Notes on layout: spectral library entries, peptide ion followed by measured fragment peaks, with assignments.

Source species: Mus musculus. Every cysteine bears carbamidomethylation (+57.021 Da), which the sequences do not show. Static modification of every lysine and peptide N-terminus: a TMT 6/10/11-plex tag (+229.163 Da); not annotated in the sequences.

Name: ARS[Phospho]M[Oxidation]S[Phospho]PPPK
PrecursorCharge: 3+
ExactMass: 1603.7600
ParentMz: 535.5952
mass: [167.056, 195.113, 215.161, 215.665, 223.064, 229.159, 230.171, 237.169, 239.096, 248.181, 258.677, 263.669, 272.675, 285.695, 291.191, 298.660, 299.062, 305.188, 312.658, 325.701, 334.221, 334.707, 337.187, 339.699, 344.250, 344.977, 348.704, 359.029, 365.714, 371.698, 374.719, 376.277, 380.703, 388.225, 388.687, 397.714, 415.038, 415.288, 420.687, 440.283, 448.945, 454.948, 457.309, 460.952, 470.278, 470.611, 472.326, 473.330, 476.281, 476.615, 481.604, 495.320, 509.306, 526.331, 569.380, 570.383, 595.354, 595.855, 604.360, 604.860, 667.436, 678.391, 696.402, 776.369]
intensity: [312, 46, 41, 64, 49, 166, 261, 45, 98, 42, 92, 286, 52, 194, 71, 147, 999, 111, 194, 54, 66, 44, 119, 283, 72, 207, 219, 143, 126, 152, 42, 466, 186, 63, 314, 45, 195, 56, 239, 45, 187, 253, 55, 74, 44, 52, 41, 835, 81, 83, 42, 63, 40, 39, 42, 648, 41, 52, 41, 65, 450, 79, 44, 44]
label: [null, null, null, null, null, "b2^2+", "tag ion", "y2^2+", null, null, null, "b3-H3PO4^2+", null, "y3^2+", null, null, null, null, "b3^2+", null, "y4^2+", null, "b4-H3PO4^2+", null, null, null, null, null, null, null, null, "y1", null, null, null, null, null, null, "b5-H3PO4^2+", "b2-NH3", null, null, "b2", null, null, null, null, "y2", null, null, null, null, null, "b3-H3PO4", null, "y3", null, null, null, null, "y4", null, null, null]
How sure: 99%